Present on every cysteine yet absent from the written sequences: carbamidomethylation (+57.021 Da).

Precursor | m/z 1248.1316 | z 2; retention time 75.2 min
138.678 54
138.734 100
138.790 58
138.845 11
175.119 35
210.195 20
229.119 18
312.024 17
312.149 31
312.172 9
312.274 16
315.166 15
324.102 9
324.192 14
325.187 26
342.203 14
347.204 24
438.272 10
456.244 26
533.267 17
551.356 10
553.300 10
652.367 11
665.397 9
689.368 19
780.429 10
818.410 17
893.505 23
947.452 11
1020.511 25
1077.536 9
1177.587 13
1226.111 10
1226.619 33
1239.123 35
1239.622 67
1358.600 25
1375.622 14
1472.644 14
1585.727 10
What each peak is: 175.12 is y1 +R, 347.20 is y3 +TA, 533.27 is y5 +GE, 689.37 is y6 +R, 818.41 is y7 +E, 947.45 is y8 +E, 1375.62 is y12, 1020.51 is y18++, 1077.54 is y19++ +N, 1177.59 is y21++ +SL, 229.12 is b2 +(ac)-VS, 342.20 is b3 +L, 456.24 is b4 +N, 553.30 is b5 +P, 652.37 is b6 +V, 780.43 is b7 +Q, 893.51 is b8 +I, 1358.60 is y12-NH3, 1472.64 is y13-NH3, 1585.73 is y14-NH3, 324.19 is b3-H2O, 1239.12 is precursor-H2O++, 1239.62 is precursor-NH3++, 315.17 is internal SLN, 325.19 is internal LNP, 438.27 is internal PVQI, 551.36 is internal PVQIL, 665.40 is internal PVQILN
Candidate sequences:
* (ac)-VSLNPVQILNPMAEEERGETAR: near certain
Modifications: acetylation on the N-terminus
Theoretical neutral mass: 2494.2486 Da
Mass error: +0.0 ppm
Intensity explained: 59%
Bonds covered: 15 of 21
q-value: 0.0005
Neutral mass: 2494.249 Da

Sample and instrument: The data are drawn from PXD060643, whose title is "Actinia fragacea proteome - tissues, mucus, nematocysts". The biological material was derived from Actinia fragacea. Conditions of this sample: extract: SDT buffer protein extract, trypsin digest. Digestion protease: trypsin. Peptides were fragmented with HCD and the spectra were recorded on Q Exactive HF.